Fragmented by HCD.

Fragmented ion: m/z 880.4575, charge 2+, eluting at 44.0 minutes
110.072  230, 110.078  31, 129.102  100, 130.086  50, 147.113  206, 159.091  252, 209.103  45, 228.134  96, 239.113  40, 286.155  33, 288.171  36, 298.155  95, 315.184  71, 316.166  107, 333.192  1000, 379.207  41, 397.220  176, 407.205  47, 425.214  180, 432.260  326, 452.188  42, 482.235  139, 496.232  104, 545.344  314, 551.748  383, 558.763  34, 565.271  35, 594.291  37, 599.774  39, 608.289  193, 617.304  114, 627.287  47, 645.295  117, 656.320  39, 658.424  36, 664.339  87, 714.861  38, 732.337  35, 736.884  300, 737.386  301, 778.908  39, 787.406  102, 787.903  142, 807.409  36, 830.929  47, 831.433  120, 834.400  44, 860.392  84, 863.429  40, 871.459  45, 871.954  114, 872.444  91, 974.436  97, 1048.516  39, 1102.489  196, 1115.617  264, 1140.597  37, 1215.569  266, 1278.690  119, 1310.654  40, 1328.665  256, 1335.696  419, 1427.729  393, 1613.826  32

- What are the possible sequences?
  VSTHGYSQNQILVWK [near certain, 99%]

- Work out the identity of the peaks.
  147.113 = y(1), 333.192 = y(2), 432.260 = y(3), 545.344 = y(4), 658.424 = y(5), 1115.617 = y(9), 1278.690 = y(10), 1335.696 = y(11), 736.884 = y(12)(2+), 787.406 = y(13)(2+), 830.929 = y(14)(2+), 425.214 = b(4), 482.235 = b(5), 645.295 = b(6), 732.337 = b(7), 860.392 = b(8), 974.436 = b(9), 1102.489 = b(10), 551.748 = b(10)(2+), 1215.569 = b(11), 608.289 = b(11)(2+), 1328.665 = b(12), 1427.729 = b(13), 1613.826 = b(14), 807.409 = b(14)(2+), 129.102 = y(1)-H2O, 130.086 = y(1)-NH3, 315.184 = y(2)-H2O, 316.166 = y(2)-NH3, 778.908 = y(13)-NH3(2+), 407.205 = b(4)-H2O, 627.287 = b(6)-H2O, 599.774 = b(11)-NH3(2+), 1310.654 = b(12)-H2O, 656.320 = b(12)-NH3(2+), 397.220 = a(4), 617.304 = a(6), 871.459 = prec-H2O(2+), 871.954 = prec-NH3(2+), 239.113 = internal-TH, 286.155 = internal-VW, 110.072 = H immonium, 159.091 = W immonium, 737.386 = y(12)(2+) iso1, 787.903 = y(13)(2+) iso1

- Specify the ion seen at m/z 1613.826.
  For m/z 1613.826, the assignment is b(14): the first 14 residues (VSTHGYSQNQILVW), charge 1+.